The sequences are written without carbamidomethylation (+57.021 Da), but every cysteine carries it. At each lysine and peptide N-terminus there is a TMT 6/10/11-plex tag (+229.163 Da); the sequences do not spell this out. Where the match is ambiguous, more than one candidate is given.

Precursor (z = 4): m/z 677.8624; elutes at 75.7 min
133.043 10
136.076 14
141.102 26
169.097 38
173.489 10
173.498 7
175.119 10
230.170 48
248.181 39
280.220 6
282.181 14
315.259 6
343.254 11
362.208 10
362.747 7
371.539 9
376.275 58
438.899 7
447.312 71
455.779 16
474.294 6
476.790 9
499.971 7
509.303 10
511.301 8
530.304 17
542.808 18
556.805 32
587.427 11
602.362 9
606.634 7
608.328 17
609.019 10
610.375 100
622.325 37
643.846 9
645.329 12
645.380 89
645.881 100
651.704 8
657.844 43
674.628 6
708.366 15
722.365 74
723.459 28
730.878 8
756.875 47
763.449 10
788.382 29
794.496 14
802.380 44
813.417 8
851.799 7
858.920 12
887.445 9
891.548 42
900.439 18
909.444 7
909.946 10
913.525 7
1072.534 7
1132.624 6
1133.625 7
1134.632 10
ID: KHNNCMAECLTPAIYAK
Certainty: almost certain, 99%
Next best: none found
Elemental formula: C109[13C]12H197N28[15N]3O32S3
Theoretical neutral mass: 2707.4217 Da
Error: -0.4 ppm
Intensity explained: 56%
Measured neutral mass: 2707.420 Da
Order not shown by the fragments: none
Fragment assignments:
133.043 10 immonium C(cam)
136.076 14 immonium Y
141.102 26 PA-28 internal
169.097 38 PA internal
173.489 10 unknown
173.498 7 unknown
175.119 10 unknown
230.170 48 whole tag
248.181 39 unknown
280.220 6 unknown
282.181 14 PAI internal
315.259 6 unknown
343.254 11 unknown
362.208 10 unknown
362.747 7 b2^2
371.539 9 b5^3
376.275 58 y1
438.899 7 b7^3
447.312 71 y2
455.779 16 unknown
474.294 6 unknown
476.790 9 b4^2
499.971 7 unknown
509.303 10 unknown
511.301 8 unknown
530.304 17 unknown
542.808 18 unknown
556.805 32 b5^2
587.427 11 b1
602.362 9 unknown
606.634 7 b11^3
608.328 17 unknown
609.019 10 unknown
610.375 100 y3
622.325 37 b6^2
643.846 9 unknown
645.329 12 unknown
645.380 89 unknown
645.881 100 unknown
651.704 8 unknown
657.844 43 b7^2
674.628 6 unknown
708.366 15 unknown
722.365 74 b8^2
723.459 28 y4
730.878 8 unknown
756.875 47 unknown
763.449 10 unknown
788.382 29 unknown
794.496 14 y5
802.380 44 b9^2
813.417 8 unknown
851.799 7 unknown
858.920 12 b10^2
887.445 9 unknown
891.548 42 y6
900.439 18 b11-18^2
909.444 7 b11^2
909.946 10 b11^2+i
913.525 7 unknown
1072.534 7 unknown
1132.624 6 unknown
1133.625 7 unknown
1134.632 10 unknown

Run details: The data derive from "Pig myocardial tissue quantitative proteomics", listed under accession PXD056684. The sample was prepared from Sus scrofa domesticus. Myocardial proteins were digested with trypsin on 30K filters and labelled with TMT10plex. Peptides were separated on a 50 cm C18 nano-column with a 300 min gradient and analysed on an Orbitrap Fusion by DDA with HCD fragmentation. Cleaved with trypsin. Fragmentation by HCD; spectra measured on Orbitrap Fusion.